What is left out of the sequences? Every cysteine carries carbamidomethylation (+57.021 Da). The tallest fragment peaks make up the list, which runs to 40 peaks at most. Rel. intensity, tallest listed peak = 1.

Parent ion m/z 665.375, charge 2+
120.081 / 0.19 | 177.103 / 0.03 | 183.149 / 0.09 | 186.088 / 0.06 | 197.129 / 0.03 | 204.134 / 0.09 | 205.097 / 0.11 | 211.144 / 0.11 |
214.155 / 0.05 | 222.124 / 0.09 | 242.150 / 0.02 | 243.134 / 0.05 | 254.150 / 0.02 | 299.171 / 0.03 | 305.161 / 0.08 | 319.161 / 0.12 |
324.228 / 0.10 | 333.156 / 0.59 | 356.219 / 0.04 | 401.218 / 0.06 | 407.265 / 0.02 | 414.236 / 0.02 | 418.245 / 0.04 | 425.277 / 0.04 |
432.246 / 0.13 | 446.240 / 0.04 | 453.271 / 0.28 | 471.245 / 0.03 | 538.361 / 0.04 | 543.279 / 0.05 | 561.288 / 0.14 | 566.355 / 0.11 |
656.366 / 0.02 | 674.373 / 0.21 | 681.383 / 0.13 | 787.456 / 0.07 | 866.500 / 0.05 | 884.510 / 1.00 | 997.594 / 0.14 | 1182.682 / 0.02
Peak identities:
204.134,y2
319.161,y3
432.246,y4
561.288,y5
674.373,y6
787.456,y7
884.510,y8
997.594,y9
1182.682,y11
205.097,b2
333.156,b3
446.240,b4
414.236,y4-H2O
543.279,y5-H2O
866.500,y8-H2O
177.103,a2
305.161,a3
418.245,a4
183.149,int. LP-CO
186.088,int. GQ
211.144,int. LP
214.155,int. QL-CO
242.150,int. QL
243.134,int. LE
299.171,int. GQL
324.228,int. LPI
356.219,int. ILE
453.271,int. PILE
471.245,int. LEID
566.355,int. PILEI
681.383,int. PILEID
120.081,immonium F
Top candidate: FGQLPILEIDGK (prob. 0.99)
Modifications: none
Monoisotopic mass: 1328.7340 Da
Share of listed intensity explained: 93%
Backbone bonds with an ion: 10 of 11
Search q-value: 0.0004
Protein match: glutathione transferase (LOC113497263, A0A7E5VWQ0)
Measured neutral mass: 1328.735 Da
Cleavage: one end was not made by the enzyme

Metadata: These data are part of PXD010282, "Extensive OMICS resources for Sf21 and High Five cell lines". Organisms in this study: Spodoptera frugiperda and Trichoplusia ni. Sample conditions: strain: High Five; material: cells; extract: tryptic peptides, high pH reversed-phase prefractionated; method: MaxQuant Andromeda peak list, HCD FTMS. Protease used: trypsin. Multiply charged fragments may be listed at their singly charged m/z, since the data were charge-deconvoluted.